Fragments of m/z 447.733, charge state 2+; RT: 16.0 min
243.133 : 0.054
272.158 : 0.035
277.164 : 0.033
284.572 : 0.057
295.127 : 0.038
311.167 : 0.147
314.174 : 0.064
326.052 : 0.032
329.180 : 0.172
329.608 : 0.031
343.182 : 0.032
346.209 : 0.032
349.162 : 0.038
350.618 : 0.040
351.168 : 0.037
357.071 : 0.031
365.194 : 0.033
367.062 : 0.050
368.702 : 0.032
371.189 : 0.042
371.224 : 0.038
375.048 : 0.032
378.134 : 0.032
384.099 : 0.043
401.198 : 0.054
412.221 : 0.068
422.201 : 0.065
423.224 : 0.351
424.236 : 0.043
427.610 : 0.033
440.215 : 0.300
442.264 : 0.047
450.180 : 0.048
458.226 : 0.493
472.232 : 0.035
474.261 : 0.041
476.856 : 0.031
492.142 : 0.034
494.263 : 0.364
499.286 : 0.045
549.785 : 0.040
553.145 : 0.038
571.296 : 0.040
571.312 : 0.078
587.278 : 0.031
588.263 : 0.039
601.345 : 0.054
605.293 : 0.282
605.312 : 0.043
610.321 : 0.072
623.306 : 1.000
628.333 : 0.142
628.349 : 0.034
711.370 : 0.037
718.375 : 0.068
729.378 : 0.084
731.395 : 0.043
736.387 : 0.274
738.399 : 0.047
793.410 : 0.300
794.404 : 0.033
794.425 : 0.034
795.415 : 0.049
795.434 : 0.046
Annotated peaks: y2 at 295.127, y3 at 423.224, y4 at 494.263, y5 at 623.306, y6 at 736.387, y6 2+ at 368.702, y7 at 793.410, b3 at 272.158, b4 at 401.198, b5 at 472.232, b7 at 729.378, b7 2+ at 365.194, y5-H2O at 605.293, y6-H2O at 718.375, b7-H2O at 711.370, internal-IE at 243.133, internal-IEA at 314.174, internal-EAK at 329.180, internal-IEAK at 442.264, internal-EAKE at 458.226
Putative IDs: {"TGIEAKEF": "secure"}
Formula: C40H63N9O14; Neutral mass: 893.451 Da; Residues whose order the peaks leave open: none

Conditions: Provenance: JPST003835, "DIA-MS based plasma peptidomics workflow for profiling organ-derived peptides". Species of origin: Mus musculus. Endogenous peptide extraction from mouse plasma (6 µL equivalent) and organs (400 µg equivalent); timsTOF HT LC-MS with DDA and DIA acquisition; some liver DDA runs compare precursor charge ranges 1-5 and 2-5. The sample: material: plasma; extract: endogenous peptide extract. Data were acquired on peptides that had not been treated with a protease. Acquired on timsTOF HT.